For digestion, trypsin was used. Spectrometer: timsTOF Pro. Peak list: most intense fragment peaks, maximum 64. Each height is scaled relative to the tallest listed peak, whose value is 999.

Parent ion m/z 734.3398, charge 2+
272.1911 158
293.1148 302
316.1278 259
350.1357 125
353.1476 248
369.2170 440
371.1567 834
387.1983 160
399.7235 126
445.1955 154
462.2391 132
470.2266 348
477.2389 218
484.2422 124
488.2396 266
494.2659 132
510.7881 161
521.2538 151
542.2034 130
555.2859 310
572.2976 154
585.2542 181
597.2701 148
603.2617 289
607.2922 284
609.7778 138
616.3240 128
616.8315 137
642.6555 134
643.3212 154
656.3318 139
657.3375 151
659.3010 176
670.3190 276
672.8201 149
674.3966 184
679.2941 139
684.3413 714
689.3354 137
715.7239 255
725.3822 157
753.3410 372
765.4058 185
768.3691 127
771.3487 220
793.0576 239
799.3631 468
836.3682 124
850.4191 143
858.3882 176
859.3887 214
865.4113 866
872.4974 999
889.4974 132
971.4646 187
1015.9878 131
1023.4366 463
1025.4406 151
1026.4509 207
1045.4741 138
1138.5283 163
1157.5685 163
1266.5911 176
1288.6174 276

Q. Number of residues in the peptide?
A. 13 residues long.

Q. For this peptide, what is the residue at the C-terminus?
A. Y, that is, tyrosine.

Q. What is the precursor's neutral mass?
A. It comes to 1466.665 Da, via (m/z − 1.00728) × 2.

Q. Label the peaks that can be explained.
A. 768.3691 y6 | 865.4113 y7 | 488.2396 b5 | 603.2617 b6 | 771.3487 b8 | 858.3882 b9 | 971.4646 b10 | 1157.5685 b11 | 293.1148 y2-H2O | 371.1567 b4-H2O | 470.2266 b5-H2O | 585.2542 b6-H2O | 753.3410 b8-H2O | 369.2170 internal PASL | 445.1955 internal ETVD | 684.3413 internal PASLWE

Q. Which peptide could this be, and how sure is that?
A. SAETVDPASLWEY, probability 0.99